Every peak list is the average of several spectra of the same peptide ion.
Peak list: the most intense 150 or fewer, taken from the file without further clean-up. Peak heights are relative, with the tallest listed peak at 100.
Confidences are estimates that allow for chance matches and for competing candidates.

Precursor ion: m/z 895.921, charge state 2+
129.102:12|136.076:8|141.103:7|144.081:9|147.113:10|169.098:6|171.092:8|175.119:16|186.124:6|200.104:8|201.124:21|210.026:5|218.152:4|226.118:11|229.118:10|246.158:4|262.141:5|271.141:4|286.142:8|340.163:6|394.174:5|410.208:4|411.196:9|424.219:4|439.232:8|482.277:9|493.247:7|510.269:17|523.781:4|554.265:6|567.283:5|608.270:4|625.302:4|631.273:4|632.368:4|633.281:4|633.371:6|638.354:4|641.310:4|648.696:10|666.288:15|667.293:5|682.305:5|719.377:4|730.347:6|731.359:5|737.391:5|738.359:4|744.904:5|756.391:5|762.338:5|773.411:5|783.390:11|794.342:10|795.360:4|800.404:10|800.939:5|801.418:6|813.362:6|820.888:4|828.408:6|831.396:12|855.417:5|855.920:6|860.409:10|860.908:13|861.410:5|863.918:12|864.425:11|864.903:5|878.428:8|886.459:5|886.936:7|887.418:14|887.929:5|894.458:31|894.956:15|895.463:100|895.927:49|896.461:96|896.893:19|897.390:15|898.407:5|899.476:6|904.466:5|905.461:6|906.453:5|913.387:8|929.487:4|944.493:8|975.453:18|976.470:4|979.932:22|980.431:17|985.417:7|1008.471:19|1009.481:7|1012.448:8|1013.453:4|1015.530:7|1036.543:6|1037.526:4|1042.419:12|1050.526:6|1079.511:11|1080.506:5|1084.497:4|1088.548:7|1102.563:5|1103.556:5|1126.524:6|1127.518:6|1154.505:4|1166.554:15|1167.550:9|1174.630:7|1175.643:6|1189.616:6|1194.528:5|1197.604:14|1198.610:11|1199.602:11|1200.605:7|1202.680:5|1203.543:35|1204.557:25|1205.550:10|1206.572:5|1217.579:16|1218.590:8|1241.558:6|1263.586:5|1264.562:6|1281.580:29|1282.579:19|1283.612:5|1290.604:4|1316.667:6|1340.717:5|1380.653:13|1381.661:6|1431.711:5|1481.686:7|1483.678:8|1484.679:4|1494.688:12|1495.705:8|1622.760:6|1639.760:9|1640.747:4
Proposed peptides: {"APQNVDSALTQGSEM(ox)AR": "99%"}
Modified residues: oxidation on M15 | Elemental formula: C71H119N23O29S | Calculated mass: 1789.8265 Da | Share of listed intensity explained: 36% | Cleavages seen: 12 of 16
Fragment annotation:
precursor++ 895.927
y12 1281.580
y9 1008.471
y12 iso1 1282.579
b5 510.269
y12-CH4SO 1217.579
y1 175.119
y6 666.288
y11 1166.554
precursor-NH3++ 887.418
y16++ iso1 860.908
y13 1380.653
y14 1494.688
y8-CH4SO 831.396
precursor-CH4SO++ 863.918
y10 1079.511
precursor-CH4SO++ iso1 864.425
y7 794.342
y16++ 860.409
y11 iso1 1167.550
b4 411.196
a5 482.277
b9-H2O 878.428
y12-CH4SO iso1 1218.590
y9-CH4SO 944.493
internal PQNV 439.232
y14 iso1 1495.705
y9 iso1 1009.481
precursor-H2O++ 886.936
y10-CH4SO 1015.530
a2 141.103
b15-CH4SO 1481.686
b5-NH3 493.247
internal PQN 340.163
b2 169.098
y16-CH4SO++ 828.408
y12-NH3 1264.562
internal PQNVD 554.265
y15 1622.760
y7-CH4SO 730.347
y13 iso1 1381.661
y10 iso1 1080.506
b4-NH3 394.174
y12-H2O 1263.586
y13-NH3++ 682.305
y6 iso1 667.293
y7-CH4SO iso1 731.359
y11-CH4SO iso1 1103.556
y11-CH4SO 1102.563
y16++ iso2 861.410
precursor-NH3++ iso1 887.929
y2 246.158
b6 625.302
b6-NH3 608.270

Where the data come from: The origin of the sample is Escherichia coli. Spectra were acquired by HCD fragmentation.